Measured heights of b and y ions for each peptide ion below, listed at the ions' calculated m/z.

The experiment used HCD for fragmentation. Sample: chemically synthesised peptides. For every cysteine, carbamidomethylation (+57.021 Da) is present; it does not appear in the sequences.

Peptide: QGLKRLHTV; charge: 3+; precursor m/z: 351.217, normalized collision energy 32
1) 110.071 1000 immonium H
2) 118.086 443 y(1)
3) 186.087 26 b(2)
4) 219.134 446 y(2)
5) 313.193 28 y(5)(2+)
6) 348.729 61 b(6)(2+)
7) 356.193 19 y(3)
8) 377.240 96 y(6)(2+)
9) 417.259 148 b(7)(2+)
10) 427.266 76 b(4)
11) 433.782 29 y(7)(2+)
12) 462.293 70 y(8)(2+)
13) 467.783 172 b(8)(2+)
14) 469.277 32 y(4)
15) 583.367 31 b(5)
16) 625.378 49 y(5)
17) 696.452 62 b(6)
18) 753.473 45 y(6)

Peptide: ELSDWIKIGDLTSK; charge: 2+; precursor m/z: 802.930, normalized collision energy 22
1) 147.113 103 y(1)
2) 234.145 178 y(2)
3) 243.134 109 b(2)
4) 335.193 199 y(3)
5) 445.193 368 b(4)
6) 448.277 864 y(4)
7) 580.837 343 y(10)(2+)
8) 620.325 787 y(6)
9) 631.272 214 b(5)
10) 638.351 166 y(11)(2+)
11) 681.867 1000 y(12)(2+)
12) 733.409 682 y(7)
13) 738.409 443 y(13)(2+)
14) 744.356 617 b(6)
15) 861.504 877 y(8)
16) 974.588 618 y(9)
17) 985.535 418 b(8)
18) 1157.584 655 b(10)
19) 1160.667 206 y(10)

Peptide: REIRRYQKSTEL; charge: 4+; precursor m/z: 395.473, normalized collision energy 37
1) 132.102 1000 y(1)
2) 286.151 733 b(2)
3) 334.858 218 b(7)(3+)
4) 377.556 254 b(8)(3+)
5) 437.754 293 b(6)(2+)
6) 440.249 176 b(10)(3+)
7) 483.264 334 b(11)(3+)
8) 501.783 621 b(7)(2+)
9) 565.831 147 b(8)(2+)
10) 590.825 135 y(9)(2+)

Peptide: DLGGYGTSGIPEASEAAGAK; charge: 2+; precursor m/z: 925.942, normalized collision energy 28
1) 147.113 8 y(1)
2) 218.150 4 y(2)
3) 229.118 21 b(2)
4) 275.171 32 y(3)
5) 286.140 13 b(3)
6) 343.161 74 b(4)
7) 346.208 26 y(4)
8) 417.246 32 y(5)
9) 465.730 4 y(10)(2+)
10) 506.225 56 b(5)
11) 546.288 18 y(6)
12) 563.246 29 b(6)
13) 633.320 41 y(7)
14) 664.294 36 b(7)
15) 704.357 41 y(8)
16) 751.326 19 b(8)
17) 754.865 15 y(16)(2+)
18) 783.376 13 y(17)(2+)
19) 808.347 48 b(9)
20) 811.886 16 y(18)(2+)
21) 833.400 17 y(9)
22) 921.431 82 b(10)
23) 930.453 1000 y(10)
24) 1043.537 46 y(11)
25) 1100.558 134 y(12)
26) 1187.590 142 y(13)
27) 1218.564 3 b(13)
28) 1288.638 53 y(14)
29) 1345.659 127 y(15)

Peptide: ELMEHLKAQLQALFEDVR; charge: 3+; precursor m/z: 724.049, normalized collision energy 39
1) 175.119 285 y(1)
2) 195.111 58 y(3)(2+)
3) 243.134 147 b(2)
4) 274.187 1000 y(2)
5) 389.214 86 y(3)
6) 518.257 62 y(4)
7) 640.276 77 b(5)
8) 665.325 224 y(5)
9) 753.360 67 b(6)
10) 778.409 232 y(6)
11) 849.446 312 y(7)
12) 977.505 114 y(8)
13) 1090.589 80 y(9)
14) 1289.685 46 y(11)
15) 1417.780 36 y(12)

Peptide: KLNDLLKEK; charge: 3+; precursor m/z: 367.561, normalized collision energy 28
1) 147.113 194 y(1)
2) 202.629 38 y(3)(2+)
3) 236.132 14 b(4)(2+)
4) 242.186 223 b(2)
5) 259.171 149 y(4)(2+)
6) 276.155 557 y(2)
7) 315.713 266 y(5)(2+)
8) 356.229 92 b(3)
9) 373.226 33 y(6)(2+)
10) 404.250 856 y(3)
11) 430.248 294 y(7)(2+)
12) 471.256 893 b(4)
13) 477.785 67 b(8)(2+)
14) 486.790 597 y(8)(2+)
15) 517.334 1000 y(4)
16) 584.340 223 b(5)
17) 630.419 197 y(5)
18) 697.424 83 b(6)
19) 745.445 364 y(6)
20) 859.488 341 y(7)

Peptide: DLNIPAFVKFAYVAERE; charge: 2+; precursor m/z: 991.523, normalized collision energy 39
1) 148.060 53 y(1)
2) 229.118 1000 b(2)
3) 304.162 153 y(2)
4) 343.161 937 b(3)
5) 433.204 82 y(3)
6) 456.245 61 b(4)
7) 504.241 102 y(4)
8) 553.298 25 b(5)
9) 556.790 41 y(9)(2+)
10) 603.310 83 y(5)
11) 715.377 24 y(12)(2+)
12) 763.904 49 y(13)(2+)
13) 766.373 126 y(6)
14) 837.410 226 y(7)
15) 984.479 375 y(8)
16) 1112.573 286 y(9)
17) 1211.642 165 y(10)
18) 1358.710 76 y(11)
19) 1429.747 62 y(12)
20) 1526.800 233 y(13)

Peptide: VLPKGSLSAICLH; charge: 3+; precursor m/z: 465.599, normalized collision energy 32
1) 156.077 1000 y(1)
2) 213.160 288 b(2)
3) 215.099 7 y(3)(2+)
4) 269.161 308 y(2)
5) 271.641 65 y(4)(2+)
6) 350.676 6 y(6)(2+)
7) 427.261 6 b(9)(2+)
8) 429.191 574 y(3)
9) 542.276 340 y(4)
10) 543.292 278 y(10)(2+)
11) 582.361 69 b(6)
12) 591.819 265 y(11)(2+)
13) 613.313 191 y(5)
14) 648.361 11 y(12)(2+)
15) 695.445 49 b(7)
16) 700.345 206 y(6)
17) 782.477 21 b(8)
18) 813.429 47 y(7)
19) 853.514 19 b(9)
20) 900.461 46 y(8)
21) 957.482 310 y(9)
22) 1085.577 46 y(10)

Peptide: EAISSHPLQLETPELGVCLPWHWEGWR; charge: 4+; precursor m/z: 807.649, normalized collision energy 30
1) 175.119 109 y(1)
2) 201.087 192 b(2)
3) 314.171 54 b(3)
4) 418.219 212 b(8)(2+)
5) 418.220 212 y(3)
6) 435.704 79 y(6)(2+)
7) 482.248 58 b(9)(2+)
8) 547.262 144 y(4)
9) 577.270 310 y(8)(2+)
10) 603.312 16 b(11)(2+)
11) 625.294 112 b(6)
12) 633.812 119 y(9)(2+)
13) 641.310 643 y(15)(3+)
14) 653.836 25 b(12)(2+)
15) 674.993 111 y(16)(3+)
16) 713.827 240 y(10)(2+)
17) 733.342 362 y(5)
18) 763.362 182 y(11)(2+)
19) 791.872 622 y(12)(2+)
20) 835.431 79 b(8)
21) 848.414 584 y(13)(2+)
22) 868.434 20 y(21)(3+)
23) 870.401 302 y(6)
24) 912.936 283 y(14)(2+)
25) 937.458 24 b(24)(3+)
26) 961.462 1000 y(15)(2+)
27) 963.489 288 b(9)
28) 972.141 52 y(24)(3+)
29) 1009.836 58 y(25)(3+)
30) 1011.986 177 y(16)(2+)
31) 1056.480 113 y(7)
32) 1076.573 165 b(10)
33) 1133.049 24 y(18)(2+)
34) 1153.533 998 y(8)
35) 1205.616 208 b(11)
36) 1266.617 106 y(9)
37) 1302.147 40 y(21)(2+)
38) 1306.664 163 b(12)
39) 1426.647 188 y(10)
40) 1582.737 83 y(12)

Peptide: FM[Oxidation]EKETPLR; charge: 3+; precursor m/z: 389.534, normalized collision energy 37
1) 175.119 728 y(1)
2) 193.132 228 y(3)(2+)
3) 243.655 7 y(4)(2+)
4) 288.203 370 y(2)
5) 295.111 100 b(2)
6) 372.224 45 y(6)(2+)
7) 385.256 1000 y(3)
8) 424.154 41 b(3)
9) 436.745 4 y(7)(2+)
10) 486.303 280 y(4)
11) 510.263 14 y(8)(2+)
12) 552.249 6 b(4)
13) 615.346 245 y(5)
14) 681.291 7 b(5)
15) 743.441 81 y(6)
16) 782.339 2 b(6)
17) 872.484 18 y(7)

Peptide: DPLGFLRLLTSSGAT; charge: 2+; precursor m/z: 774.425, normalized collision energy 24
1) 120.066 157 y(1)
2) 191.103 146 y(2)
3) 213.087 231 b(2)
4) 248.124 102 y(3)
5) 326.171 389 b(3)
6) 335.156 175 y(4)
7) 383.193 328 b(4)
8) 422.188 339 y(5)
9) 513.311 71 b(9)(2+)
10) 523.236 764 y(6)
11) 530.261 613 b(5)
12) 563.835 160 b(10)(2+)
13) 607.351 80 b(11)(2+)
14) 611.843 26 y(12)(2+)
15) 636.320 119 y(7)
16) 643.345 762 b(6)
17) 650.867 262 b(12)(2+)
18) 668.385 46 y(13)(2+)
19) 679.377 627 b(13)(2+)
20) 714.896 928 b(14)(2+)
21) 716.912 93 y(14)(2+)
22) 749.404 109 y(8)
23) 799.446 197 b(7)
24) 905.505 221 y(9)
25) 912.530 171 b(8)
26) 1018.589 328 y(10)
27) 1025.614 1000 b(9)
28) 1126.662 509 b(10)
29) 1165.658 177 y(11)
30) 1213.694 296 b(11)
31) 1222.679 600 y(12)
32) 1300.726 279 b(12)
33) 1335.763 69 y(13)
34) 1357.747 150 b(13)
35) 1428.785 60 b(14)